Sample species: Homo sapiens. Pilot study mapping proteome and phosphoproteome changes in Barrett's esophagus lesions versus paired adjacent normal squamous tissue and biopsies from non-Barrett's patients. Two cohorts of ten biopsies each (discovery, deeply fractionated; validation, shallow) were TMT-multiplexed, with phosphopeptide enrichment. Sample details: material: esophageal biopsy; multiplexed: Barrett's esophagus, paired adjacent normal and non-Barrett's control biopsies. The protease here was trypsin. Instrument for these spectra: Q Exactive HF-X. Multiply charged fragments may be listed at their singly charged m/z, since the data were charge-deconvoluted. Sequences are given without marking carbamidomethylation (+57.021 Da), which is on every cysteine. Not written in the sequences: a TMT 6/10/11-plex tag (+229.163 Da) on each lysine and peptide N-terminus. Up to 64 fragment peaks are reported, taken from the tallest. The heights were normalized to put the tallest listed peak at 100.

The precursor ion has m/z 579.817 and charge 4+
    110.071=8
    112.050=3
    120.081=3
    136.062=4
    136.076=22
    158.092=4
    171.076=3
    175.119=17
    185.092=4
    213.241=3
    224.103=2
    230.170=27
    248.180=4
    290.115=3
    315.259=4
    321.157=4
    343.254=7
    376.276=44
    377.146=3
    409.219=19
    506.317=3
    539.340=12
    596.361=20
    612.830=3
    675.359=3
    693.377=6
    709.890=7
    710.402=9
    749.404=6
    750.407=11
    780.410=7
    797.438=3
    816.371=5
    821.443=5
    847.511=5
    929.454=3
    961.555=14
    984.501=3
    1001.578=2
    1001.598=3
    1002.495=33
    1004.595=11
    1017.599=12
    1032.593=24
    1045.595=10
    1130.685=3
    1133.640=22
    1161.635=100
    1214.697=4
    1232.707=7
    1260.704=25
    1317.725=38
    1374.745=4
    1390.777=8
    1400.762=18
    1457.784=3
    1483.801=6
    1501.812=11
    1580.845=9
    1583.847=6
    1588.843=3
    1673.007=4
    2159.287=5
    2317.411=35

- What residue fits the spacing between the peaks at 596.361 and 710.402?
  gap=114.041; residue=asparagine (N); residue mass=114.043

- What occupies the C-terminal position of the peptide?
  Residue: lysine (K).

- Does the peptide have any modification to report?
  No, nothing to report.

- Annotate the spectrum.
  * 376.28 = y1
* 539.34 = y2
* 596.36 = y3
* 710.40 = y4
* 797.44 = y5
* 847.51 = b3
* 961.56 = b4
* 1032.59 = b5
* 1161.64 = b6
* 1260.70 = b7
* 1317.73 = b8
* 709.89 = b9++
* 693.38 = y4-NH3
* 780.41 = y5-NH3
* 1400.76 = b9-H2O
* 1501.81 = b10-H2O
* 1588.84 = b11-H2O
* 1004.60 = a5
* 1133.64 = a6
* 1232.71 = a7
* 136.08 = immonium Y
* 230.17 = tag ion

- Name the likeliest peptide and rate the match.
  MKENAEVGTTSNGYK (prob. 0.99)